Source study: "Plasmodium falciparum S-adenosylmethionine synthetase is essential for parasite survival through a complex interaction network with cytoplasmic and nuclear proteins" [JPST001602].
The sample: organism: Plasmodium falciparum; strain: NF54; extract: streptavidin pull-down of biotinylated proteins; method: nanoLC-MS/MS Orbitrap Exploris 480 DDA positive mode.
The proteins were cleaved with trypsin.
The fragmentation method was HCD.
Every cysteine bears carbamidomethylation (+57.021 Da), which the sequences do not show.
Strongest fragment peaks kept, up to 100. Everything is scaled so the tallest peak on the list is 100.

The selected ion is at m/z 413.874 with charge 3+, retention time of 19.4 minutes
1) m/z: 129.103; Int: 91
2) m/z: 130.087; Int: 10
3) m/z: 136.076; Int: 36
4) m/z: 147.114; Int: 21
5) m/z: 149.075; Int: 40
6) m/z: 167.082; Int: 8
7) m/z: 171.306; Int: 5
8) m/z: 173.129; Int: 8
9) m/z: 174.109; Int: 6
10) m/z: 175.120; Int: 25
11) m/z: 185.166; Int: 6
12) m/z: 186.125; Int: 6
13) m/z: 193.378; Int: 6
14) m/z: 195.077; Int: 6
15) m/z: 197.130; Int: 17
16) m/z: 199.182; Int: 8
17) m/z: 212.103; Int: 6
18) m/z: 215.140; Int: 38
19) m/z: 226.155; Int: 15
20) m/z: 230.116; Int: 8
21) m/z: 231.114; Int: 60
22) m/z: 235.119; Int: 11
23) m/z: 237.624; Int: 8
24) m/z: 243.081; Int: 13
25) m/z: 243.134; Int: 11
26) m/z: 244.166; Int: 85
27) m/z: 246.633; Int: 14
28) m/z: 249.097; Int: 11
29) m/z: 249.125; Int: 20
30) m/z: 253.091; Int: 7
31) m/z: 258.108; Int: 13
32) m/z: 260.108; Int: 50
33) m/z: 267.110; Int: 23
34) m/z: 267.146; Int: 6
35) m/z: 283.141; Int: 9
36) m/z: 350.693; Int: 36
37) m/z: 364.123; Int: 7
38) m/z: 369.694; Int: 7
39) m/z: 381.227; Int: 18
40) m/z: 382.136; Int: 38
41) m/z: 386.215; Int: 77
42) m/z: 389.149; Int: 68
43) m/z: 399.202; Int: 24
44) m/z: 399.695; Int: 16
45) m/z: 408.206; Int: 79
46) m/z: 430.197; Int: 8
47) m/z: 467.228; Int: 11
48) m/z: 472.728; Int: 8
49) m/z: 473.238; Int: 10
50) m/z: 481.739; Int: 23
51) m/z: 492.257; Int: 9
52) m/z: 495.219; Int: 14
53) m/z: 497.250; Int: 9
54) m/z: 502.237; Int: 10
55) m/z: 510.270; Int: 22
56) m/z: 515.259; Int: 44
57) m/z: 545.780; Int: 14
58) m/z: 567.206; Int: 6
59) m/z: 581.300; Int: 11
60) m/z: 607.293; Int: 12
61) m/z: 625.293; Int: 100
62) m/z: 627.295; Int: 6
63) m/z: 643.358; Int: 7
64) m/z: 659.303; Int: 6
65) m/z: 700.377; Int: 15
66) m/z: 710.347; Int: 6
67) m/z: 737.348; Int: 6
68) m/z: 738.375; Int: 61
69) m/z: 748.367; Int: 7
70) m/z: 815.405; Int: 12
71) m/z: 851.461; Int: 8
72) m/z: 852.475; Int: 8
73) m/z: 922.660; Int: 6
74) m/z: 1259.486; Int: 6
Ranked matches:
#1 MQEIIDEHPK: secure
Monoisotopic mass: 1238.5965 Da
Share of listed intensity explained: 44%
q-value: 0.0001
Interpreted peaks: {"y1-H2O": 129.10, "y1-NH3": 130.09, "y1": 147.11, "y2-H2O": 226.16, "b2-NH3": 243.08, "y2": 244.17, "y4-H2O²⁺": 246.63, "b2": 260.11, "y6²⁺": 369.69, "y3": 381.23, "DEH internal": 382.14, "b3": 389.15, "y4-H2O": 492.26, "IDEH internal": 495.22, "b4": 502.24, "y4": 510.27, "y9-H2O²⁺": 545.78, "y5-H2O": 607.29, "y5": 625.29, "y6": 738.38, "y7": 851.46}